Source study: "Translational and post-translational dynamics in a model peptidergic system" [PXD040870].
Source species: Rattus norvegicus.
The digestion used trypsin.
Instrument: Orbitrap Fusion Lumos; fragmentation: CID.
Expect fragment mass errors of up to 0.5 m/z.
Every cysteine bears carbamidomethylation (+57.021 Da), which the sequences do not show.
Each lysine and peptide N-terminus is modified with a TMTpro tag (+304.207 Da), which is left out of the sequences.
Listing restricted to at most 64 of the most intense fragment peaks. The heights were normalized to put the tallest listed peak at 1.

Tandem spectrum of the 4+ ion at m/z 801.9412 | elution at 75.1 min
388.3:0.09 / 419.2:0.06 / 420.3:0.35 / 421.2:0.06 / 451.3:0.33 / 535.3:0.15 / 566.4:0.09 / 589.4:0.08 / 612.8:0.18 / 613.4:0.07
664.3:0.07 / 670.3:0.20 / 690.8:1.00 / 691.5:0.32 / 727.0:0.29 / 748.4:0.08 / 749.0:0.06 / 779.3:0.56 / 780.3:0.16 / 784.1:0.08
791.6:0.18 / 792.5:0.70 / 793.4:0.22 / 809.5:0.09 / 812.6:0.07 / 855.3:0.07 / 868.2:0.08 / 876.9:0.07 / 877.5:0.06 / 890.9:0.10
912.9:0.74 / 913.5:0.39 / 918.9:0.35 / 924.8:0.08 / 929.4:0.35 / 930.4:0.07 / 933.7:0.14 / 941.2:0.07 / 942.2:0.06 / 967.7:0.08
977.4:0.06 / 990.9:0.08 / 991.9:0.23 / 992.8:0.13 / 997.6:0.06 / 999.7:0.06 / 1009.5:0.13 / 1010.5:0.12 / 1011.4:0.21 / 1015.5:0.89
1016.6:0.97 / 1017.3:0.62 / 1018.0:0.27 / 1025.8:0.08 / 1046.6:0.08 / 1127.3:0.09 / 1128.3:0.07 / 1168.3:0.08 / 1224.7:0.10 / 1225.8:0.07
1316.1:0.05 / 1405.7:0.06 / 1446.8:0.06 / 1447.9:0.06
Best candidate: N[Deamidated]DEDQKIEQDGVKPEDK [0.95]
Mass error: +1.7 ppm
Intensity explained: 53%
Cleavages seen: 13 of 16
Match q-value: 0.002
Protein match: Neuromodulin (Gap43, P07936)
Protein positions: 14-30
Protein's organism: Rattus norvegicus
Observed mass: 3203.736 Da
Peak labels:
420.3 → b1
421.2 → b1 M+1
451.3 → y1
535.3 → b2
566.4 → y2
612.8 → y5++
664.3 → b3
670.3 → b6++
690.8 → y7++
727.0 → b7++
748.4 → y8++
779.3 → b4
780.3 → b4 M+1
791.6 → b8++
792.5 → y4
793.4 → y4 M+1
809.5 → y13+++
812.6 → y9++
876.9 → y10++
890.9 → y15+++
912.9 → b10++
918.9 → b16+++
929.4 → y16+++
933.7 → y11++
990.9 → b12++
1224.7 → y5
1225.8 → y5 M+1